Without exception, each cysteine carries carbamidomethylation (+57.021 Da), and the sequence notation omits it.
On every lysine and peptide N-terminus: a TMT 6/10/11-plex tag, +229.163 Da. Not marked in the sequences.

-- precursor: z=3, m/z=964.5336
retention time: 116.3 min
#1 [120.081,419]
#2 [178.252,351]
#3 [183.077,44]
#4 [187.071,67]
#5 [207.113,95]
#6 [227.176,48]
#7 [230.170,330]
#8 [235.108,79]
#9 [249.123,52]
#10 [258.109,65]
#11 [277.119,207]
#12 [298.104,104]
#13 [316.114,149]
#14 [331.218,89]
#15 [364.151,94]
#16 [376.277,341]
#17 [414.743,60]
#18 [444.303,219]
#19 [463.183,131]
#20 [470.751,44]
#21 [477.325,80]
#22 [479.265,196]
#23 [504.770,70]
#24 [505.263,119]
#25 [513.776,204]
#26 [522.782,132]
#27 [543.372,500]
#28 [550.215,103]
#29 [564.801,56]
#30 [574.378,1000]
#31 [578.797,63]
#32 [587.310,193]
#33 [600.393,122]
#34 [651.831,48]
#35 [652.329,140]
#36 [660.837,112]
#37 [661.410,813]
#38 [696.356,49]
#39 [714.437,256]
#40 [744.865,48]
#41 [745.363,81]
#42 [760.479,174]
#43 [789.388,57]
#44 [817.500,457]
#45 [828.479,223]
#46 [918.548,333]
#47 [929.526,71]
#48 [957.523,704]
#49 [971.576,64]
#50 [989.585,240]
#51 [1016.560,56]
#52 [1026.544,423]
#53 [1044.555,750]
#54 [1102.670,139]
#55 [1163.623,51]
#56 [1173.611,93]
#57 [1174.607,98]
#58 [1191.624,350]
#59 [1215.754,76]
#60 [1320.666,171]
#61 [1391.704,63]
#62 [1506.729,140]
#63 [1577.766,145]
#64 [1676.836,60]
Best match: TLVGNNESFEADAVILATGVSPTK
Estimated probability: 99%
Modified residues: only the fixed ones | Molecular formula: C122[13C]8H213N29[15N]2O42 | Monoisotopic mass: 2890.5693 Da | Mass error: +3.3 ppm | Share of listed intensity explained: 82% | Bond coverage: 23 of 23 | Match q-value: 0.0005 | Protein: Thioredoxin-disulfide reductase (Dhaf_2475, B8FU89) | Species: Desulfitobacterium hafniense | Precursor neutral mass: 2890.579 Da | Specificity: one end was not made by the enzyme | Stretches of unproven order: none
Assigned peaks:
- 376.277: y1
- 477.325: y2
- 574.378: y3
- 661.410: y4
- 760.479: y5
- 817.500: y6
- 918.548: y7
- 989.585: y8
- 1102.670: y9
- 1215.754: y10
- 331.218: b1
- 444.303: b2
- 543.372: b3
- 600.393: b4
- 714.437: b5
- 828.479: b6
- 957.523: b7
- 1044.555: b8
- 1191.624: b9
- 1320.666: b10
- 1391.704: b11
- 1506.729: b12
- 1577.766: b13
- 1676.836: b14
- 971.576: y8-H2O
- 1026.544: b8-H2O
- 1173.611: b9-H2O
- 1174.607: b9-NH3
- 929.526: a7
- 1016.560: a8
- 1163.623: a9
- 187.071: internal AD
- 207.113: internal SF-CO
- 227.176: internal IL
- 235.108: internal SF
- 249.123: internal FE-CO
- 258.109: internal ADA
- 277.119: internal FE
- 298.104: internal EAD-H2O
- 316.114: internal EAD
- 364.151: internal ESF
- 463.183: internal FEAD
- 120.081: imm F
- 230.170: intact tag

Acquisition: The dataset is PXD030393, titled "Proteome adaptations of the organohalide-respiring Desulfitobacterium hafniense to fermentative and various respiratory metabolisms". Derived from Desulfitobacterium hafniense DCB-2. Conditions of this sample: strain: DCB-2; material: cells; extract: OFF-Gel peptide fraction; fraction: 01. Protein cleavage by trypsin. For these measurements the instrument was Orbitrap Fusion Lumos and fragmentation was done by HCD.